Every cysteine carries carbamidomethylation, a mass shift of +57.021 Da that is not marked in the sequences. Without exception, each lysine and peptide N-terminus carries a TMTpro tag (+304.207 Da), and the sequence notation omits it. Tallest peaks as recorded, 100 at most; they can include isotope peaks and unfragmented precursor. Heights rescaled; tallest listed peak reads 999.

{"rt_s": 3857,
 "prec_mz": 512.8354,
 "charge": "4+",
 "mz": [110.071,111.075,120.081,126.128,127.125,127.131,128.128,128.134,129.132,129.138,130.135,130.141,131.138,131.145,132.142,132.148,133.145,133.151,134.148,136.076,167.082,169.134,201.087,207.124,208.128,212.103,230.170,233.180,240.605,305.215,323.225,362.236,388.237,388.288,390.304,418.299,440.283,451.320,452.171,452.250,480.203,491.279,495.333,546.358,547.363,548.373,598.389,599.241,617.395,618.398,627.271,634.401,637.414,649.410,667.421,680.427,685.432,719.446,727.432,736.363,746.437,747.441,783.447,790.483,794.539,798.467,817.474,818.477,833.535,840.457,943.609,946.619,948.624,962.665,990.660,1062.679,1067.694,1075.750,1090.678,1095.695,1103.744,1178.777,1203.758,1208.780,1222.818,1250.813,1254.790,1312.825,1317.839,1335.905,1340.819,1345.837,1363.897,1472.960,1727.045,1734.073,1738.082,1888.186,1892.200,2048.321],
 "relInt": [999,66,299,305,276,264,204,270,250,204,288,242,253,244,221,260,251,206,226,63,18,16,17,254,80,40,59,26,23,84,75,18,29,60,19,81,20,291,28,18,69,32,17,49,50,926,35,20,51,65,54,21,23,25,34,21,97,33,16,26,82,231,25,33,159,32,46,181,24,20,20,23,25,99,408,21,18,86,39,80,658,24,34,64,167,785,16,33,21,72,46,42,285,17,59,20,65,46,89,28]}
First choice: GKPVIFLHPK
Posterior probability: 0.99
PTMs: only the fixed ones; Molecular formula: C80[13C]21H165N17[15N]6O20; Bond coverage: 8 of 9; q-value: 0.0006; From protein: Methylmalonyl CoA epimerase (Mcee, A0A8I6AMQ5); Residues: 217-226; Protein's organism: Rattus norvegicus; Peptide ends: one end was not made by the enzyme
Peaks accounted for:
ion	m/z
immonium H	110.071
y2	548.373
b6	1250.813
b5	1103.744
b4	990.660
tag reporter	126.128
immonium F	120.081
y1	451.320
tag reporter	130.135
b7	1363.897
tag reporter	127.125
tag reporter	128.134
tag reporter	127.131
tag reporter	132.148
tag reporter	131.138
tag reporter	133.145
tag reporter	129.132
tag reporter	131.145
tag reporter	130.141
tag reporter	134.148
tag reporter	132.142
tag reporter	133.151
tag reporter	129.138
tag reporter	128.128
a6	1222.818
b2	794.539
a4	962.665
y3	685.432
a5	1075.750
whole tag	305.215
a7	1335.905
immonium H isotope	111.075
b6-NH3 2+	617.395
y3-H2O	667.421
precursor	2048.321
b1	362.236
y8	1254.790

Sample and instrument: Organism(s): Rattus norvegicus. Recorded for this sample: material: hippocampus; time: young adult (8 weeks old at start); tmt mix: ethanol gavage and water gavage rats; fraction: 3. Proteolytic enzyme: trypsin. Mass spectrometer: Q Exactive HF.